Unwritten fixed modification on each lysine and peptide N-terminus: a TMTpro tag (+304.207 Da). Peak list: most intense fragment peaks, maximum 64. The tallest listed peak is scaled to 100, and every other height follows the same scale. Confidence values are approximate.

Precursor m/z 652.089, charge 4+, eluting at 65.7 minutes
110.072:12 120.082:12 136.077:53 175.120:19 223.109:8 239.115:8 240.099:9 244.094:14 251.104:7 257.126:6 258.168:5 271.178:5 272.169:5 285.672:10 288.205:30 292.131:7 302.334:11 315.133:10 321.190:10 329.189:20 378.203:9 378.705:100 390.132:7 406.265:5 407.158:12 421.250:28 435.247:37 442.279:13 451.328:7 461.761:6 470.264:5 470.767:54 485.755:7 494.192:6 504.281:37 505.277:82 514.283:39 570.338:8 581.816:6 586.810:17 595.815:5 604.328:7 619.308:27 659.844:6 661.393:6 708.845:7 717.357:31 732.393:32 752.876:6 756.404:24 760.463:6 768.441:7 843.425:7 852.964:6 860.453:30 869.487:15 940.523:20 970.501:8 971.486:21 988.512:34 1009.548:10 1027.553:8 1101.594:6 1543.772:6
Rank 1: HQADIASYQDAIQQLDSELR
Assignment confidence: 0.99
Modifications: only the fixed ones; Calculated monoisotopic mass: 2604.3104 Da; Intensity explained: 82%; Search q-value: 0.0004; Organism: Mus musculus; Residues whose order the peaks leave open: S17-E18
Matched peaks: 175.120 y1, 288.205 y2, 504.281 y4, 619.308 y5, 732.393 y6, 860.453 y7, 988.512 y8, 1101.594 y9, 442.279 b1, 570.338 b2, 285.672 b2++, 321.190 b3++, 756.404 b4, 378.705 b4++, 869.487 b5, 435.247 b5++, 940.523 b6, 470.767 b6++, 1027.553 b7, 514.283 b7++, 595.815 b8++, 659.844 b9++, 717.357 b10++, 752.876 b11++, 271.178 y2-NH3, 843.425 y7-NH3, 970.501 y8-H2O, 971.486 y8-NH3, 485.755 y8-H2O++, 461.761 b6-H2O++, 1009.548 b7-H2O, 505.277 b7-H2O++, 708.845 b10-NH3++, 223.109 internal-SY-CO, 244.094 internal-QD, 251.104 internal-SY, 257.126 internal-QQ, 292.131 internal-YQ, 315.133 internal-QAD, 407.158 internal-YQD, 494.192 internal-SYQD, 110.072 Imm-H, 136.077 Imm-Y

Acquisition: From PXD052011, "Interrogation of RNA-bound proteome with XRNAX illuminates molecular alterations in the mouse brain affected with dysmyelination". The sample is from Mus musculus. Enzyme: trypsin. Which instrument and fragmentation? Q Exactive HF-X and HCD.